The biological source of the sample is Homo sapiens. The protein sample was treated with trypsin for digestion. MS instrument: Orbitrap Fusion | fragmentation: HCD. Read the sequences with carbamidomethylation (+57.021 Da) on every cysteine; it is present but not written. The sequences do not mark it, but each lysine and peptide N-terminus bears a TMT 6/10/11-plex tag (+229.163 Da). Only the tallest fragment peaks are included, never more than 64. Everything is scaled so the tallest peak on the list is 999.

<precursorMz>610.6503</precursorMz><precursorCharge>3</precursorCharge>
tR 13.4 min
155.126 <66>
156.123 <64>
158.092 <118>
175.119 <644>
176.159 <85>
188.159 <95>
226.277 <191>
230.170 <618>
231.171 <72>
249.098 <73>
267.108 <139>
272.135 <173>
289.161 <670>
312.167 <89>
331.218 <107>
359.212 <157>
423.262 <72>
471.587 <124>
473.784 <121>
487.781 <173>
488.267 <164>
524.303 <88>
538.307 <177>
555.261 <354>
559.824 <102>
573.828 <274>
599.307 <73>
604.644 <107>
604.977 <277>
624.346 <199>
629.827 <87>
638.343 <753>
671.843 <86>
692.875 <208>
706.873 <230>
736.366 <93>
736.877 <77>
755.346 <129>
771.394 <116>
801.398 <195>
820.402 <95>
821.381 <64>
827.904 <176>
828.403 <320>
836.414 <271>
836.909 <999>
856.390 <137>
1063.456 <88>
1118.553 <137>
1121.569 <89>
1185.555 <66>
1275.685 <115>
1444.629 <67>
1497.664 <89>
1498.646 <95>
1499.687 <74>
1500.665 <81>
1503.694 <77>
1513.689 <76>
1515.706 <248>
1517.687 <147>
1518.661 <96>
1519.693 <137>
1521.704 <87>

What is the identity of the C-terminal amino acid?
R = arginine.

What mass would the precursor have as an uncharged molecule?
Mass (neutral) 1828.929 Da, computed as (m/z − 1.00728) × 3.

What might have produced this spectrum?
EEKETAEHENR
Certainty: 0.99
Next best: none close

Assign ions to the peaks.
b7(2+) (638.34), y2 (289.16), y1 (175.12), tag ion (230.17), y4 (555.26), precursor-17(3+) (604.98), b6(2+) (573.83), b8(2+) (706.87), b5(2+) (538.31), y2-17 (272.14), b4(2+) (487.78), b1 (359.21), internal EH (267.11), y7 (856.39), y6 (755.35), y1-17 (158.09), b9(2+) (771.39), b7 (1275.69), precursor-18(3+) (604.64), a1 (331.22), y10(2+) (736.37), b7-17(2+) (629.83), y9(2+) (671.84), internal EH-18 (249.10), tag ion iso1 (231.17), b3(2+) (423.26)

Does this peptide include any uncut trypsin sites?
Yes, 1: after K3.

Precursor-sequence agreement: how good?
Computed m/z 610.6513, giving -1.7 ppm error.

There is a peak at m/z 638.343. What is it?
m/z 638.343 is assigned as b7(2+), that is, the first 7 residues (EEKETAE), charge 2+.

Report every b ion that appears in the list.
b1, b3, b4, b5, b6, b7, b8 and b9.